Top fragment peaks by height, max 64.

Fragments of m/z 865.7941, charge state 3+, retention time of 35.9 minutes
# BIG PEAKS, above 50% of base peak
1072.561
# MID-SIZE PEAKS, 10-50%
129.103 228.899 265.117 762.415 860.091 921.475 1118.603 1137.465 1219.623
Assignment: KGAFFLQEPVMKFPADNTLNSLK, 0.60
Measured neutral mass: 2594.360 Da
Peak annotations:
ion	m/z
y10	1072.561
y11	1219.623
b8	921.475
b13(2+)	762.415
y1-H2O	129.103

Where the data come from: Sample origin: Eubacterium maltosivorans. Sample conditions: material: cells; medium: basal medium with 2.5 g/L peptone and 2.5 g/L yeast extract; treatment: betaine; dose: 20 mM; time: late exponential phase. Protease used: trypsin. The instrument was Orbitrap Exploris 480, and the fragmentation method was HCD.